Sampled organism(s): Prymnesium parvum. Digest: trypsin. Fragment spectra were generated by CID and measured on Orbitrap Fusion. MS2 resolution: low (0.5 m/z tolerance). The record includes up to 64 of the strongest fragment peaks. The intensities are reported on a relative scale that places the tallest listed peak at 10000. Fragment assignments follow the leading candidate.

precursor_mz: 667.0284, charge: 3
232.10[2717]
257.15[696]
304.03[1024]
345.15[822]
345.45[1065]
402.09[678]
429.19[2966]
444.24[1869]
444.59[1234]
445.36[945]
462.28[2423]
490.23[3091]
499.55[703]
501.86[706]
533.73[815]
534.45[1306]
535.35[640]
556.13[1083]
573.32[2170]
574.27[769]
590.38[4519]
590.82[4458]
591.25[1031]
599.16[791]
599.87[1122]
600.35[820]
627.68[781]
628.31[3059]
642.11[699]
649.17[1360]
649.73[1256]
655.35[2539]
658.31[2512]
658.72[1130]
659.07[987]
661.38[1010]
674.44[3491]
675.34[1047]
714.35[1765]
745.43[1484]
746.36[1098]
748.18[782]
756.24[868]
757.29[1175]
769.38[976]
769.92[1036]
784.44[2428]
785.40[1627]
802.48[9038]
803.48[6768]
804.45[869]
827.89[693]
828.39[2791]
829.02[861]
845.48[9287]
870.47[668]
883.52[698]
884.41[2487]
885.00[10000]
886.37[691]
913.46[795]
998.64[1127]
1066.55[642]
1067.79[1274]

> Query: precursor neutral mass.
1998.063 Da, i.e. (m/z − 1.00728) × 3.

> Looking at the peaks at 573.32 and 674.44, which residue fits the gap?
The gap equals 101.12 and corresponds to threonine (T), which has a residue mass of 101.05.

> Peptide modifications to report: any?
No reportable modification.

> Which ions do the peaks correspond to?
- 232.10: y2
- 345.15: y3
- 444.24: y4
- 490.23: b9-18^2+
- 499.55: b9^2+
- 501.86: y10^2+
- 533.73: b10-18^2+
- 573.32: y5
- 574.27: y5 iso1
- 590.38: b11-18^2+
- 628.31: b12^2+
- 661.38: precursor-18^3+
- 674.44: y6
- 675.34: y6 iso1
- 745.43: y7
- 756.24: b7
- 769.38: b15-18^2+
- 784.44: y8-18
- 802.48: y8
- 828.39: b16^2+
- 884.41: b17^2+
- 913.46: b18^2+
- 1066.55: b10-18

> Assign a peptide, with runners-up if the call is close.
* VAEQQSLLQSLGATEVIGR | 0.99

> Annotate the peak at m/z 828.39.
The m/z 828.39 peak is b16^2+, meaning the first 16 residues (VAEQQSLLQSLGATEV), charge 2+.

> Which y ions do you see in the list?
y2, y3, y4, y5, y6, y7, y8 and y10.